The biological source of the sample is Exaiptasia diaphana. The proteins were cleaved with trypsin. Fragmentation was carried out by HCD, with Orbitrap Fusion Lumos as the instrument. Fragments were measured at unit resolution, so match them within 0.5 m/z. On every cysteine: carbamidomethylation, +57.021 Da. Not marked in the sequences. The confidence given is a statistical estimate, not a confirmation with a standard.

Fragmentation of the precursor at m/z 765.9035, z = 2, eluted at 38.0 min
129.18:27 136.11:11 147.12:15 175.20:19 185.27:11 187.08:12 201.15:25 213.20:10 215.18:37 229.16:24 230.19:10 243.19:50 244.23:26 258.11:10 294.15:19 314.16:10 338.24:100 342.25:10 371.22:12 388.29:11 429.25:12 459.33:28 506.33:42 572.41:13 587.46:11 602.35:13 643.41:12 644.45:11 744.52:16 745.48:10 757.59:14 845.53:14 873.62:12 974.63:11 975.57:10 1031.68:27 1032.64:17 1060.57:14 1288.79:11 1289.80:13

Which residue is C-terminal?
Lysine, symbol K.

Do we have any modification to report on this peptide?
No, there is none to report.

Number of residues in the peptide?
It has 15 residues.

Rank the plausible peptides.
IEAGEGTETAIAQIK (almost certain)

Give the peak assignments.
147.12: y1, 388.29: y3, 459.33: y4, 572.41: y5, 643.41: y6, 744.52: y7, 873.62: y8, 974.63: y9, 1031.68: y10, 1288.79: y13, 243.19: b2, 314.16: b3, 371.22: b4, 129.18: y1-H2O, 215.18: a2, 745.48: y7 13C, 1032.64: y10 13C

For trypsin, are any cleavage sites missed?
None.

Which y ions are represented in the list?
y1, y3, y4, y5, y6, y7, y8, y9, y10 and y13.